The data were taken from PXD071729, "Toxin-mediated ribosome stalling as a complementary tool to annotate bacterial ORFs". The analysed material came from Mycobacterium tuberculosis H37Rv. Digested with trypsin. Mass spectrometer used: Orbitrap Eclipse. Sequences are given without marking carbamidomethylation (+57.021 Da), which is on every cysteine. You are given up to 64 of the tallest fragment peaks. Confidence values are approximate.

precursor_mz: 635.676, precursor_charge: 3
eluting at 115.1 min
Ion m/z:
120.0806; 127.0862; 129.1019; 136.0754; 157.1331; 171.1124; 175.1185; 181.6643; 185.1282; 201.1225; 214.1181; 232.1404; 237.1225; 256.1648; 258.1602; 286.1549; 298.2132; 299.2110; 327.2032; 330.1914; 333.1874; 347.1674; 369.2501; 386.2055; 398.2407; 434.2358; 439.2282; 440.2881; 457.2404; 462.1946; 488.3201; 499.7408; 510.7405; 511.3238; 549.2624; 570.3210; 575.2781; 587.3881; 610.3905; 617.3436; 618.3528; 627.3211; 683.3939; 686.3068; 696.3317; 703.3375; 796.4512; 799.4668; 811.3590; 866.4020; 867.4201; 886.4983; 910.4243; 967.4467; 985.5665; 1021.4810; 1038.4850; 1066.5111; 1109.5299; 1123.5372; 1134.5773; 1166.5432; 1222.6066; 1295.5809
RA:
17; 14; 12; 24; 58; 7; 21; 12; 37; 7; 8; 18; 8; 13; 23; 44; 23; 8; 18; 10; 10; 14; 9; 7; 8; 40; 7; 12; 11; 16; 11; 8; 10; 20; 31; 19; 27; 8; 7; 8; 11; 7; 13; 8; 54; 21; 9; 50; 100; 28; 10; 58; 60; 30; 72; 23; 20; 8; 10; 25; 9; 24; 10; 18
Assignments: 157.1331: a2 | 185.1282: b2 | 967.4467: y8 | 866.4020: y7 | 575.2781: y5 | 1123.5372: y10 | 136.0754: imm. Y | 703.3375: y6 | 175.1185: y1 | 570.3210: b7 | 232.1404: y2 | 462.1946: y4 | 347.1674: y3 | 256.1648: int. VGV | 1222.6066: y11 | 686.3068: y6-NH3 | 1066.5111: y9 | 386.2055: b5
Top candidate: IAGGSLAIVGVTYQLDDGR - probable
Calculated monoisotopic mass: 1904.0003 Da | Cleavages seen: 14 of 18 | Organism: Mycobacterium tuberculosis
Probable co-eluting peptide: AILAAAVEGAQVDFDTASR (3+, m/z 635.66): 298.2132: b3 | 333.1874: y3 | 369.2501: b4 | 434.2358: y4 | 440.2881: b5 | 511.3238: b6 | 549.2624: y5 | 610.3905: b7 | 696.3317: y6 | 796.4512: b9 | 811.3590: y7 | 910.4243: y8 | 1038.4850: y9 | 1166.5432: y11 | 1295.5809: y12